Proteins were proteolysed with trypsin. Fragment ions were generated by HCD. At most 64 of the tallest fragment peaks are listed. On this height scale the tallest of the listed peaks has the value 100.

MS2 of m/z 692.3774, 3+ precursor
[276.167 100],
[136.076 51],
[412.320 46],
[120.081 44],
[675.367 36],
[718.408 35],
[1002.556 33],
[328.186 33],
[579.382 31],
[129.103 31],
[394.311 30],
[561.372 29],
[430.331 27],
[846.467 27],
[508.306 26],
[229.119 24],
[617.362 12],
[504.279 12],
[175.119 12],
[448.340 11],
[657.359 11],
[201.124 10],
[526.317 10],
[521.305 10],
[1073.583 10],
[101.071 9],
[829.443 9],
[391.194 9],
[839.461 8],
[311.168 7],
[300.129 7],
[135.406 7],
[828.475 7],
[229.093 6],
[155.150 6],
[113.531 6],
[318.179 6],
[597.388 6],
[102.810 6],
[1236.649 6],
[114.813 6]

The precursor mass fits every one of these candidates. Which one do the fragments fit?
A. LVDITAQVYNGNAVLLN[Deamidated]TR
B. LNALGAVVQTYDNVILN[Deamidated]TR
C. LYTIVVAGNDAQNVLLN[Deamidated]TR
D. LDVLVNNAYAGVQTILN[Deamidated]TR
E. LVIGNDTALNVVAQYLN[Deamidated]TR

D
Compare the matched b and y ions: 6 for A, 5 for B, 5 for C, 12 for D and 4 for E.

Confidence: near certain, 99%
Identified fragments:
m/z 101.071: imm(Q)
m/z 136.076: imm(Y)
m/z 175.119: y1+
m/z 201.124: a2+
m/z 229.093: internal NN
m/z 229.119: b2+
m/z 276.167: y2+
m/z 300.129: internal NNA
m/z 328.186: b3+
m/z 391.194: y3+
m/z 504.279: y4+
m/z 617.362: y5+
m/z 718.408: y6+
m/z 829.443: y7-NH3+
m/z 839.461: b8+
m/z 846.467: y7+
m/z 1002.556: y9+
m/z 1236.649: y11+